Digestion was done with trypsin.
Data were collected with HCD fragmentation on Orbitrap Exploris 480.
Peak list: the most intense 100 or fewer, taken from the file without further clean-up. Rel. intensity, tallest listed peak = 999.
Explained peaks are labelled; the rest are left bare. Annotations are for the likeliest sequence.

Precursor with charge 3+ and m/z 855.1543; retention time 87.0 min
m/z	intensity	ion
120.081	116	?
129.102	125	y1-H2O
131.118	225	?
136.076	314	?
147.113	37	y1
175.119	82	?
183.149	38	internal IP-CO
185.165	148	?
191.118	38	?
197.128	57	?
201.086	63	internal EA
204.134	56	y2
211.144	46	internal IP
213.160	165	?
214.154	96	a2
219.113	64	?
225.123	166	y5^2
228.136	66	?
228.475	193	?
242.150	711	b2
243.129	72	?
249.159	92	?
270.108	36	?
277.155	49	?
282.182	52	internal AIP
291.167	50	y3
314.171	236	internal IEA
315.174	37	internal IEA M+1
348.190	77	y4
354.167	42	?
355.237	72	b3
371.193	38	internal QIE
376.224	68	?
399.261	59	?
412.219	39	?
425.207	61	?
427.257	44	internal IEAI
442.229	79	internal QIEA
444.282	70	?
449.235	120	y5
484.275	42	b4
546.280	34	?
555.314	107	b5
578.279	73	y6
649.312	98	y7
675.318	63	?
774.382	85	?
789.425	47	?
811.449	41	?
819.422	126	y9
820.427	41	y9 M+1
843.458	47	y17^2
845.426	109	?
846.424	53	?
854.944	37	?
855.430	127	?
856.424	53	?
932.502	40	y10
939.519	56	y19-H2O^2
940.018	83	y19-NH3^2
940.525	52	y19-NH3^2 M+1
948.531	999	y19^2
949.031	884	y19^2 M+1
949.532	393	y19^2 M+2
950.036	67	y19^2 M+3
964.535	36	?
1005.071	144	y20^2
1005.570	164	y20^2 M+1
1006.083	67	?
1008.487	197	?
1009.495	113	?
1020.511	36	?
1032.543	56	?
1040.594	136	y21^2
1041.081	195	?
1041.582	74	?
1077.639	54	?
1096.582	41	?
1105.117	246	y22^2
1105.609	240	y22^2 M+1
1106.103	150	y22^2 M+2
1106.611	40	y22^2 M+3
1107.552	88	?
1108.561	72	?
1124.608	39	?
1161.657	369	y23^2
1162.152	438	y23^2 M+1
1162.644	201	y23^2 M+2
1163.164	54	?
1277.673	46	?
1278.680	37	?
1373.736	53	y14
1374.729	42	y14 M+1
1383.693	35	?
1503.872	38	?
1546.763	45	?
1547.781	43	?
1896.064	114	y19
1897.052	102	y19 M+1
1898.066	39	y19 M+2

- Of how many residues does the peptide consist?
  Peptide length = 25 residues.

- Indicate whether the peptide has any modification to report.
  No, none to report.

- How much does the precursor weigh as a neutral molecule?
  2562.441 Da, where the mass equals 3 times (m/z − 1.00728).

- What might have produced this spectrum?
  {"IQIEAIPLALQGRDIIGLAETGSGK": 0.99}

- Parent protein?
  Probable ATP-dependent RNA helicase DDX47 (DDX47, Q9H0S4), residues 50 to 74.

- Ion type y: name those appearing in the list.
  y1, y2, y3, y4, y5, y6, y7, y9, y10, y14, y17, y19, y20, y21, y22 and y23.